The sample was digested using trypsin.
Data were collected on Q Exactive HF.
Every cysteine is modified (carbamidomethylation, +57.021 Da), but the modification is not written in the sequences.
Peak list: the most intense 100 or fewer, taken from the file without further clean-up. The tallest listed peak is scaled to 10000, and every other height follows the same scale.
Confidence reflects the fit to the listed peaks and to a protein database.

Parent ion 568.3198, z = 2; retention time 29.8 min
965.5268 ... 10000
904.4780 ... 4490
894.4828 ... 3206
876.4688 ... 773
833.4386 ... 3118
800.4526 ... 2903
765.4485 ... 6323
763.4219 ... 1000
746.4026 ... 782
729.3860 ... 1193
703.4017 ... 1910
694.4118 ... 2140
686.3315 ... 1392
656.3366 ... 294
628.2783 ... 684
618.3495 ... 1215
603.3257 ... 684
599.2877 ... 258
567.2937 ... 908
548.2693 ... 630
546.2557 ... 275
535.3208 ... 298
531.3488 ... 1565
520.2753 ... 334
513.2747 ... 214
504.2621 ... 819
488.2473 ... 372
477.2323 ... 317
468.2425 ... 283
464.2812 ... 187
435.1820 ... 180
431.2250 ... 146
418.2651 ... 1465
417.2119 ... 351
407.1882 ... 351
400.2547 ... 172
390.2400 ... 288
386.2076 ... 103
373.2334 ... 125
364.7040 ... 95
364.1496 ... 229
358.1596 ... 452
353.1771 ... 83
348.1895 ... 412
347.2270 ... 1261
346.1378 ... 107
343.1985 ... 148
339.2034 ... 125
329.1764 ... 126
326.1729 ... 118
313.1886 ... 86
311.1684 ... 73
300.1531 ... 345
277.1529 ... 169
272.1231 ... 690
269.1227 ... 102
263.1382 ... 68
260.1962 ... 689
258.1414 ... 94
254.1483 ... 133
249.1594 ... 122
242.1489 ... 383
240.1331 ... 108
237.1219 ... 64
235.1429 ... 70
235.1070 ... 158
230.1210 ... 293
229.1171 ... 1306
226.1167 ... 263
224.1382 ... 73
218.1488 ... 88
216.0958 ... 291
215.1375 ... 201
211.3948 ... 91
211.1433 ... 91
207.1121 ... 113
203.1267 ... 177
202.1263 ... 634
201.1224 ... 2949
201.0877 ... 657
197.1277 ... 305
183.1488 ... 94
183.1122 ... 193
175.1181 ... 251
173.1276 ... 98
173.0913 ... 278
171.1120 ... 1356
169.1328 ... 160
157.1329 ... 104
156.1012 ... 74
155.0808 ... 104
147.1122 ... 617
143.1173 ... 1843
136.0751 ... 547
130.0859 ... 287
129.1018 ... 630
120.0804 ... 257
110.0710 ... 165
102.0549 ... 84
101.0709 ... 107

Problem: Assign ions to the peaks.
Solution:
- y1 +K, 147.1122
- y2 +L, 260.1962
- y3 +S, 347.2270
- y4 +A, 418.2651
- y5 +L, 531.3488
- y6 +Y, 694.4118
- y7 +A, 765.4485
- y8 +E, 894.4828
- y9 +A, 965.5268
- b2 +AV, 171.1120
- b3 +A, 242.1489
- y1-H2O, 129.1018
- y1-NH3, 130.0859
- y4-H2O, 400.2547
- b3-H2O, 224.1382
- b4-H2O, 353.1771
- a2, 143.1173
- internal-AE-CO, 173.0913
- internal-SL-CO, 173.1276
- internal-SL-H2O, 183.1122
- internal-AE, 201.0877
- internal-SL, 201.1224
- internal-AY-CO, 207.1121
- internal-AY, 235.1070
- internal-YL-CO, 249.1594
- internal-AEA, 272.1231
- internal-YL, 277.1529
- internal-VAE, 300.1531
- internal-EAY-H2O, 346.1378
- internal-AYL, 348.1895
- internal-EAY, 364.1496
- internal-EAYL, 477.2323
- E immonium, 102.0549
- Y immonium, 136.0751
- internal-SL 13C, 202.1263

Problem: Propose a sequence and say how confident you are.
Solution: AVAEAYLASLK (secure, 99%)